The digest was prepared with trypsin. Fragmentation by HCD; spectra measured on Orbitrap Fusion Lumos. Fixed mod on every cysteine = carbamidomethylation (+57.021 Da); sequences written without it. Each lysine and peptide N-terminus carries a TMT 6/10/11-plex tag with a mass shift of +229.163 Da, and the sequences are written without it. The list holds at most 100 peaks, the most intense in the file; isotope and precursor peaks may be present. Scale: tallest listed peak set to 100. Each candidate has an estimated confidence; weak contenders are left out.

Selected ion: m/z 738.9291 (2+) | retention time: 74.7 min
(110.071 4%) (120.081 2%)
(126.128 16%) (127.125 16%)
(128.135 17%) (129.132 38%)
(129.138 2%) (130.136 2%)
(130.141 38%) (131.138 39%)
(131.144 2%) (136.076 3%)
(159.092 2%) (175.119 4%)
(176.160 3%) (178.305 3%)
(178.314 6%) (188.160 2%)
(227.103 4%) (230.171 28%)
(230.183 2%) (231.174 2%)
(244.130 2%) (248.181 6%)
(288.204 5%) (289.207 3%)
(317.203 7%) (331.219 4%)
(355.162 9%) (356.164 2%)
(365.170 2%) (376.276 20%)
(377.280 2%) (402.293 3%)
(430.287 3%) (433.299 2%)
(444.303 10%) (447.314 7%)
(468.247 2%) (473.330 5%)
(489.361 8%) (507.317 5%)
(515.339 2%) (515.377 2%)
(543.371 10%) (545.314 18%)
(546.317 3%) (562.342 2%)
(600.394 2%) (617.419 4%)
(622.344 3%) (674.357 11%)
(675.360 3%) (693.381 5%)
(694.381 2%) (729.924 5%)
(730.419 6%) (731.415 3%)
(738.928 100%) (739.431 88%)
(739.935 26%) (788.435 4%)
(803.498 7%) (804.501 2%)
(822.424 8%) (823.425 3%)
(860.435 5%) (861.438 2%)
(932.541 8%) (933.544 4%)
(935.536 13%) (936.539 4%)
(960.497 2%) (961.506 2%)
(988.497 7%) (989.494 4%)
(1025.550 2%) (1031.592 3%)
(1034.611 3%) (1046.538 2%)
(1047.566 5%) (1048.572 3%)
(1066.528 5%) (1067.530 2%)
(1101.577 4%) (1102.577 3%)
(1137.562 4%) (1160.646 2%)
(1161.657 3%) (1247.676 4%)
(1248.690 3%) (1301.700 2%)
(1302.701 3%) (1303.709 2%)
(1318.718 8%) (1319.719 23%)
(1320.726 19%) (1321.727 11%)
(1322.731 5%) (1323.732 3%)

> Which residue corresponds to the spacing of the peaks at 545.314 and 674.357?
They sit 129.043 apart, and that matches glutamate (E) (residue mass 129.043).

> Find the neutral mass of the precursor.
Using (m/z − 1.00728) × 2, the mass is 1475.844 Da.

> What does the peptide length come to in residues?
8 residues.

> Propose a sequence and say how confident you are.
SIDEWQLK
Confidence in the match: secure, 99%

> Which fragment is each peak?
* 126.128 = reporter
* 127.125 = reporter
* 128.135 = reporter
* 129.132 = reporter
* 129.138 = reporter
* 130.136 = reporter
* 130.141 = reporter
* 131.138 = reporter
* 131.144 = reporter
* 159.092 = immonium W
* 230.171 = cleaved tag
* 231.174 = cleaved tag isotope
* 317.203 = b1
* 376.276 = y1
* 377.280 = y1 isotope
* 402.293 = a2
* 430.287 = b2
* 489.361 = y2
* 545.314 = b3
* 546.317 = b3 isotope
* 600.394 = y3-NH3
* 617.419 = y3
* 674.357 = b4
* 675.360 = b4 isotope
* 729.924 = precursor-H2O++
* 730.419 = precursor-NH3++
* 738.928 = precursor++
* 739.431 = precursor++ isotope
* 739.935 = precursor++ 2nd isotope
* 803.498 = y4
* 804.501 = y4 isotope
* 860.435 = b5
* 861.438 = b5 isotope
* 932.541 = y5
* 933.544 = y5 isotope
* 960.497 = a6
* 961.506 = a6 isotope
* 988.497 = b6
* 989.494 = b6 isotope
* 1047.566 = y6
* 1048.572 = y6 isotope
* 1101.577 = b7
* 1102.577 = b7 isotope
* 1160.646 = y7
* 1161.657 = y7 isotope

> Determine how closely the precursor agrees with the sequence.
Referenced to the computed m/z of 738.9268, the error is +3.2 ppm.